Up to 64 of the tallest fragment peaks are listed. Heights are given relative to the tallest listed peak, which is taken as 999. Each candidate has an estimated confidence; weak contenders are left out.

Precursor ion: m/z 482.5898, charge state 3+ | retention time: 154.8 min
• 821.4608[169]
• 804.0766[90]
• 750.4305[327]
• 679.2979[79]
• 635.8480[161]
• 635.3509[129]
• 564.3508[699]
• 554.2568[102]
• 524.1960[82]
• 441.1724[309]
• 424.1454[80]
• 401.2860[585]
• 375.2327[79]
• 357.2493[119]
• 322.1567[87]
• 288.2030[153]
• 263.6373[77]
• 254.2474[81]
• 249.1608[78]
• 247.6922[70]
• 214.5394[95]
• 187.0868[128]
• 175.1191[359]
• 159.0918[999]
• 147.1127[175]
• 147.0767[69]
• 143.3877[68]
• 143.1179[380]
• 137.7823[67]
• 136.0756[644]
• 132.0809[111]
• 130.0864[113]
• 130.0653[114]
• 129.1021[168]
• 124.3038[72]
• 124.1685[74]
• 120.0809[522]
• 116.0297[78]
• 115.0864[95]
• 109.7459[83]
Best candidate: NPDNIAAWYLLR, 0.99
Chemical formula: C67H100N18O18
Calculated monoisotopic mass: 1444.7463 Da
Share of listed intensity explained: 57%
Backbone bonds with an ion: 8 of 11
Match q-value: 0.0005
Ions assigned: 136.0756 -> Imm-Y, 159.0918 -> Imm-W, 175.1191 -> y1, 288.2030 -> y2, 401.2860 -> y3, 424.1454 -> b4-NH3, 441.1724 -> b4, 554.2568 -> b5, 564.3508 -> y4, 679.2979 -> b7-NH3, 750.4305 -> y5, 821.4608 -> y6

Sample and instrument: Origin (species): Macaca mulatta. Sample details: material: cerebrospinal fluid. Protein digestion was performed with trypsin. For these measurements the instrument was Q Exactive and fragmentation was done by HCD.